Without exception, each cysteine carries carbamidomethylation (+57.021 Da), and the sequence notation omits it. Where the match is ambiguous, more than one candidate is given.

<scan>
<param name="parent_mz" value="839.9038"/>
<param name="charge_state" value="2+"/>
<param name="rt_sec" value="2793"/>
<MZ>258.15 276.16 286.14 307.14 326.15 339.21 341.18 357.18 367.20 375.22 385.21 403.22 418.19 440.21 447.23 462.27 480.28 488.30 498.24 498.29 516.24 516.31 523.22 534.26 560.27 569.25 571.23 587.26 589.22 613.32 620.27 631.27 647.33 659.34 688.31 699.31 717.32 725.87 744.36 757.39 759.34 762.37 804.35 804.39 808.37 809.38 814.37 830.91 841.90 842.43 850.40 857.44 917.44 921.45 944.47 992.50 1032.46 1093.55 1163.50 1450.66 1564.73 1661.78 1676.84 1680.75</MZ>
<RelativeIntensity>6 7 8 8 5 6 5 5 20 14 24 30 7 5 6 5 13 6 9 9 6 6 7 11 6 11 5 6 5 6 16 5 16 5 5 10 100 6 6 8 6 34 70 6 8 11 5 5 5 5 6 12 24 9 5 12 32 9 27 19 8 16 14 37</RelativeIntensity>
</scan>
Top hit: ISTTLMDISPPSECK 99%
Formula: C70H119N17O26S2; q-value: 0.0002; Order not fixed by the main ion series: I1-T4, S12-E13, C14-K15
Fragment annotation:
y2	307.14
y4	523.22
y5	620.27
y6	717.32
y7	804.35
y8	917.44
y9	1032.46
y10	1163.50
b4	403.22
b5	516.31
b6	647.33
b7	762.37
y6-H2O	699.31
b4-H2O	385.21
b5-H2O	498.29
b7-H2O	744.36
b8-H2O	857.44
b9-H2O	944.47
int TTLM	447.23
Likely interfering peptide: VGEATETALCCLVEK (2+), giving b3 286.14, b4 357.18, y3 375.22, b8 759.34, y6 808.37, y7 921.45

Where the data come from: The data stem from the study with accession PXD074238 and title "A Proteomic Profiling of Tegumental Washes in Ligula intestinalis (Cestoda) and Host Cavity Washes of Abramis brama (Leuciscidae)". Experimental condition: extract: PBS wash with protease inhibitors. Enzymatic digestion was performed using trypsin. Data acquired on timsTOF Pro.